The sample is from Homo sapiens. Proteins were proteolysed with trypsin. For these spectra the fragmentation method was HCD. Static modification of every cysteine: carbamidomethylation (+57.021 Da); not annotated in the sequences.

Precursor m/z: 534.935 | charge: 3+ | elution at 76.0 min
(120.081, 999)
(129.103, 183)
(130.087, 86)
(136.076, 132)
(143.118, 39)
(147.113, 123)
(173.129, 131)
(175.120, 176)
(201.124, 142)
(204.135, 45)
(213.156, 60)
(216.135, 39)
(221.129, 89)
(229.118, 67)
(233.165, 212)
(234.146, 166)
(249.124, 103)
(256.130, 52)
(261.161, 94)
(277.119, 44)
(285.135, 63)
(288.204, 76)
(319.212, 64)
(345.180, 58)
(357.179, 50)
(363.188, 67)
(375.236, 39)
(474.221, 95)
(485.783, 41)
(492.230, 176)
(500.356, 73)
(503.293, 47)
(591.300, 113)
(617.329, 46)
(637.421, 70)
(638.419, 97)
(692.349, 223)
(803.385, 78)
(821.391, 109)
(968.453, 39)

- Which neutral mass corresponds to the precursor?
  Evaluating 3 × (m/z − 1.00728) gives 1601.783 Da.

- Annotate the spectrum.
  - y1 +K, 147.113
- y2 +S, 234.146
- y3 +E, 363.188
- y4 +E, 492.230
- y5 +V, 591.300
- y6 +T, 692.349
- y7 +E, 821.391
- y8 +F, 968.453
- b2 +LF, 261.161
- y1-H2O, 129.103
- y1-NH3, 130.087
- y2-H2O, 216.135
- y3-H2O, 345.180
- y4-H2O, 474.221
- y7-H2O, 803.385
- b6-H2O, 617.329
- a2, 233.165
- VT-CO internal, 173.129
- VT internal, 201.124
- TF-CO internal, 221.129
- VE internal, 229.118
- TF internal, 249.124
- FE internal, 277.119
- imm F, 120.081

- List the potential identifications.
  #1 LFSSVTFETVEESK (prob. 0.99)

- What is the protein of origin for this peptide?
  Exportin-5 (XPO5, Q9HAV4), residues 577 to 590.

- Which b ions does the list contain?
  b2.

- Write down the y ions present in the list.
  y1, y2, y3, y4, y5, y6, y7 and y8.